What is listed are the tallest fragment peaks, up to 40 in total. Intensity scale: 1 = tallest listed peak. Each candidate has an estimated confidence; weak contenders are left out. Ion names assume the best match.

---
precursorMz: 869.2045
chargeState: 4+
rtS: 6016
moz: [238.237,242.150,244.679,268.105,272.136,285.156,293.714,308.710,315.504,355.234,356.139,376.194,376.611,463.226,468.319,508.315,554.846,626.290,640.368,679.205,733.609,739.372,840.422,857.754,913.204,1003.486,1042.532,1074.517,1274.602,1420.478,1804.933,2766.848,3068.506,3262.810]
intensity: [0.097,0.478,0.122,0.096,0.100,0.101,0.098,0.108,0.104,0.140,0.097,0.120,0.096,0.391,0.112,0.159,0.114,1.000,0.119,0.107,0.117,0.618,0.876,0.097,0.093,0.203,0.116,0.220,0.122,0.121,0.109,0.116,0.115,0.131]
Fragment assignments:
242.150	b2
272.136	y2-NH3
355.234	b3
376.194	y3
463.226	y4
468.319	b4
508.315	b5-NH3
626.290	y5
739.372	y6
840.422	y7
1003.486	y8
1074.517	y9
1274.602	y11
Peptide matches:
- QILLGIQDLLNDPNIKDPAQAEAYTIYSSNR (good)
Chemical formula: C153H245N41O51
Monoisotopic mass: 3472.7838 Da
Precursor mass error: +1.5 ppm
Backbone bonds with an ion: 11 of 30
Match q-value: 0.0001
Neutral mass: 3472.789 Da
Residues whose order the peaks leave open: Q1-I2, G5-Q20, A21-E22, S29-R31

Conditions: Cleaved with trypsin. The instrument was Q Exactive.